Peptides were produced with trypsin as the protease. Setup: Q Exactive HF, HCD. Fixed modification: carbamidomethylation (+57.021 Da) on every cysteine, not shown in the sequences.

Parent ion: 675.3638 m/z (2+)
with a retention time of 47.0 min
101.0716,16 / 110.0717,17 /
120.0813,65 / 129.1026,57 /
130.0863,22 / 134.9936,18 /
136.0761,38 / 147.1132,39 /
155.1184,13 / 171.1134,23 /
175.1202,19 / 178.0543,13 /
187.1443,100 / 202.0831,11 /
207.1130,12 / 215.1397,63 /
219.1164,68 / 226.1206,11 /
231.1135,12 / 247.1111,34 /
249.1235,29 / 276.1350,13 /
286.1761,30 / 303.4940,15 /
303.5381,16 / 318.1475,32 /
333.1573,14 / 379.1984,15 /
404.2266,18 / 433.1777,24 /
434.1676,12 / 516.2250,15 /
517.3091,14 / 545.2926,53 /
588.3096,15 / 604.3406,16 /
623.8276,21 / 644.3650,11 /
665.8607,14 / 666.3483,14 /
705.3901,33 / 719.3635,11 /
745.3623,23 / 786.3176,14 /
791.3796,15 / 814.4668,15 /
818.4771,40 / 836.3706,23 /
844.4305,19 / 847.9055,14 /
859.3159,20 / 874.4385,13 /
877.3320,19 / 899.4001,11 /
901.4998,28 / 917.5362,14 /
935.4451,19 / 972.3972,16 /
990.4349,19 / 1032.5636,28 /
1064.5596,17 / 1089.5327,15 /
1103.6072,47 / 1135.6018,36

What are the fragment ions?
  219.1164 a2
  1103.6072 y11
  818.4771 y8
  247.1111 b2
  705.3901 y7
  318.1475 b3
  1032.5636 y10
  433.1777 b4
  175.1202 y1
  404.2266 y4
  604.3406 y6
  917.5362 y9
  666.3483 parent-H2O++

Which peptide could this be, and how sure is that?
M[Oxidation]VADVLTTVGATR (90%)

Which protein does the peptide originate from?
Ribose-phosphate pyrophosphokinase (prs, A0ABT6TR82, Cohnella hashimotonis), residues 113 to 125.

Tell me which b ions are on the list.
b2, b3 and b4.

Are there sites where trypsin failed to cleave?
It has none.

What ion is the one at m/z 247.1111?
Ion: b2. m/z: 247.1111. Corresponds to the first 2 residues (MV), charge 1+.